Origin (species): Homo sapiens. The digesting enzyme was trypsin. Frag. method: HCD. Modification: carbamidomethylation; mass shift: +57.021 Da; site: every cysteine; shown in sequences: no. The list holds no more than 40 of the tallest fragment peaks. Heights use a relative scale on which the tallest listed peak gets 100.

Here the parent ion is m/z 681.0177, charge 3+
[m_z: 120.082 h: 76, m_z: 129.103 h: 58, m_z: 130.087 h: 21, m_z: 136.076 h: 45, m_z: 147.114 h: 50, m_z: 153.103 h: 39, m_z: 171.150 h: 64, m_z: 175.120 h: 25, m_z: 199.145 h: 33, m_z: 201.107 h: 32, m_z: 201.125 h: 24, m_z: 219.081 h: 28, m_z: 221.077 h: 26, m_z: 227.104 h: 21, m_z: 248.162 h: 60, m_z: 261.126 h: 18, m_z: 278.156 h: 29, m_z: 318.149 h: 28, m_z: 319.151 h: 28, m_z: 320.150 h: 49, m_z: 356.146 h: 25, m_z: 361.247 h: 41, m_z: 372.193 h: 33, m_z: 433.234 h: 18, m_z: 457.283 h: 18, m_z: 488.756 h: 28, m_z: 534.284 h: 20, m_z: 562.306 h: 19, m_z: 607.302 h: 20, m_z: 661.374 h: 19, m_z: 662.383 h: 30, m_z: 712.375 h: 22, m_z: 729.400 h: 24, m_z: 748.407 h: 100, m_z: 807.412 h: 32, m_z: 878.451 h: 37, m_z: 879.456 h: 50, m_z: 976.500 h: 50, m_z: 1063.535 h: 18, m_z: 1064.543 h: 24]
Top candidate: VVSQ(deam)YSSLLSPMSVNAVMK
How sure: fairly confident, 95%
Modifications: deamidation on Q4
Precursor mass error: +2.0 ppm
Backbone bonds with an ion: 10 of 18
From protein: T-complex protein 1 subunit delta (CCT4, P50991)
Organism: Homo sapiens
Measured neutral mass: 2040.031 Da
Stretches of unproven order: Q4-L9, N15-V17
Annotation: 129.103 (y(1)-18), 130.087 (y(1)-17), 136.076 (imm. Y), 147.114 (y(1)), 171.150 (a(2)), 199.145 (b(2)), 201.125 (int(SL)), 219.081 (int(MS)), 261.126 (y(2)-17), 278.156 (y(2)), 318.149 (int(MSV)), 372.193 (int(SVNA)), 488.756 (y(9)(2+)), 562.306 (y(5)), 661.374 (y(6)), 748.407 (y(7)), 878.451 (y(16)(2+)), 879.456 (y(8)), 976.500 (y(9)), 1063.535 (y(10)), 1064.543 (y(10) iso1)